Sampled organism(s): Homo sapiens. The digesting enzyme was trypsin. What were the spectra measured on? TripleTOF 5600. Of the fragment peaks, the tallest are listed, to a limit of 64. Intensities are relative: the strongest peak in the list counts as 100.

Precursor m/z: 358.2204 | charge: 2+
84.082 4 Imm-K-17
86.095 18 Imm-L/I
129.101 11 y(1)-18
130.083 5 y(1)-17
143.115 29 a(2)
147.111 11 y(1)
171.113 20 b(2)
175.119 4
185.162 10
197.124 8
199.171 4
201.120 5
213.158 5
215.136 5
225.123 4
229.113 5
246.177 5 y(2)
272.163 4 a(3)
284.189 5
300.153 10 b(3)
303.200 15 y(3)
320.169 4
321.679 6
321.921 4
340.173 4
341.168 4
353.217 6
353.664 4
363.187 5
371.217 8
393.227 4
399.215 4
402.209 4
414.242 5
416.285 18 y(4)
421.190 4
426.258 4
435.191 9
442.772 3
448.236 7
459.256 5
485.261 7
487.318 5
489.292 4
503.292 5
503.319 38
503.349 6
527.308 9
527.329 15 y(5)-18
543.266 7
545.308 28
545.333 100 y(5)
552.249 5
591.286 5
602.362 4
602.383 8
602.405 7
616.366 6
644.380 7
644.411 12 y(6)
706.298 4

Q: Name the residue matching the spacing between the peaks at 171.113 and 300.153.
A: The peaks are 129.040 apart, matching glutamate (E) with residue mass 129.043.

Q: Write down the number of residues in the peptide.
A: 7 amino acid residues.

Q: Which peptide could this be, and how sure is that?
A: {"AVEIGVK": 0.85, "AVELGVK": 0.15}

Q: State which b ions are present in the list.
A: b2 and b3.